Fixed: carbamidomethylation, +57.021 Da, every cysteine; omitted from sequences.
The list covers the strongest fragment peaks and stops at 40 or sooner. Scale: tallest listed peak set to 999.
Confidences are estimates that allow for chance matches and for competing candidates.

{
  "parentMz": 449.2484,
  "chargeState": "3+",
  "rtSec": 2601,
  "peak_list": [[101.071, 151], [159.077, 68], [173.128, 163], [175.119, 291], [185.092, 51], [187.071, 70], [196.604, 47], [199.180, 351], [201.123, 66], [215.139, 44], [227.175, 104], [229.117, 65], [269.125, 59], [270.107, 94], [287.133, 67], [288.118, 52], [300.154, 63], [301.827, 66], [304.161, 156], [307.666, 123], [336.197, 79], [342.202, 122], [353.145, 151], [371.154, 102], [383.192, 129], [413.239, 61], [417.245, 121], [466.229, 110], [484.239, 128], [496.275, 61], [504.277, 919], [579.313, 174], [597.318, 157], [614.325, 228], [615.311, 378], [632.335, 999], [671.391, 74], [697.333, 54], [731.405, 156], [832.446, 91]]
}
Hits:
- IIDATTVQSIER (0.99)
Chemical formula: C57H100N16O21 | Calculated mass: 1344.7249 Da | Explained intensity: 80% | From protein: Coatomer subunit gamma (SMACR_05435, A0A8S8ZPL8) | Protein positions: 127-138 | Precursor neutral mass: 1344.723 Da
What each peak is: 101.071: imm(Q) | 159.077: int. DA-CO | 173.128: int. TV-CO | 175.119: y1 | 187.071: int. DA | 199.180: a2 | 201.123: int. TV | 227.175: b2 | 229.117: int. ID | 270.107: int. DAT-H2O | 287.133: y2-NH3 | 288.118: int. DAT | 300.154: int. IDA | 304.161: y2 | 307.666: y5-H2O++ | 342.202: b3 | 413.239: b4 | 417.245: y3 | 496.275: b5-H2O | 504.277: y4 | 597.318: b6-H2O | 614.325: y5-H2O | 615.311: y5-NH3 | 632.335: y5 | 731.405: y6 | 832.446: y7

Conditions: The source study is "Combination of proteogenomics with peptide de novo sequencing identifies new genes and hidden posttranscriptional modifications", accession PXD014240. Organism: Sordaria macrospora. Experimental condition: strain: R19027 (wild type); genotype: wild type; genome: PRJNA391581; material: mycelium; time: 7 days; medium: BMM liquid medium; method: trypsin digestion, pH 8. The peptides come from proteins digested with trypsin.